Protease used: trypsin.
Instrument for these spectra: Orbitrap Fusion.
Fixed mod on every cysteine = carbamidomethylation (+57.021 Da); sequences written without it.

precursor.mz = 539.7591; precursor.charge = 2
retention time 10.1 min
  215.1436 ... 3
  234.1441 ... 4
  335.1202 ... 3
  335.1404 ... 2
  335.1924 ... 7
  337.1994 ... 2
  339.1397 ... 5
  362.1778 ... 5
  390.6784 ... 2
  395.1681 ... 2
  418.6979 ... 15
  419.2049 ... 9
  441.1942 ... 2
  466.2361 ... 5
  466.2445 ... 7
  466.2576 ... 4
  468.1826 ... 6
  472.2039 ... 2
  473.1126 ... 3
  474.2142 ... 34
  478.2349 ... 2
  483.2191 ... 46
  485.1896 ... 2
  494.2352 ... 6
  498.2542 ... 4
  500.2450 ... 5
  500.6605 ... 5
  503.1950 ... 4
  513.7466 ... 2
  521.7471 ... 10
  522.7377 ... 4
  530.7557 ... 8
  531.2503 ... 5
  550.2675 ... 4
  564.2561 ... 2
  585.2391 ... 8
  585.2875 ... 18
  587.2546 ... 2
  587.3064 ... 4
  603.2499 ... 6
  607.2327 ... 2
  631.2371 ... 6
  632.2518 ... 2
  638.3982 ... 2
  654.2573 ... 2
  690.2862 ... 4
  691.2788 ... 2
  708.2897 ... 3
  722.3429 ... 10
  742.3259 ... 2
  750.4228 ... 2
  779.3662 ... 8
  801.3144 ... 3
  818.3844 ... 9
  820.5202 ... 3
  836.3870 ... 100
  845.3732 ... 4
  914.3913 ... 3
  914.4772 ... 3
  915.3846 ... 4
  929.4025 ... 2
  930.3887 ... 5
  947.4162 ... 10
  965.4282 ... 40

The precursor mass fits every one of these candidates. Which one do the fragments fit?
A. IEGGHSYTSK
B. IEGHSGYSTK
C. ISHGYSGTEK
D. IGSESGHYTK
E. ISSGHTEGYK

Option: A; peptide: IEGGHSYTSK. Count of matched b and y ions: 12 for A, 7 for B, 2 for C, 4 for D and 2 for E.

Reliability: 0.99
Interpreted peaks: 234.1441 y2; 335.1924 y3; 498.2542 y4; 585.2875 y5; 722.3429 y6; 779.3662 y7; 836.3870 y8; 418.6979 y8++; 965.4282 y9; 483.2191 y9++; 494.2352 b5; 845.3732 b8; 818.3844 y8-H2O; 947.4162 y9-H2O; 474.2142 y9-H2O++; 914.3913 b9-H2O; 466.2361 a5; 530.7557 precursor-H2O++; 531.2503 precursor-NH3++; 339.1397 GGHS internal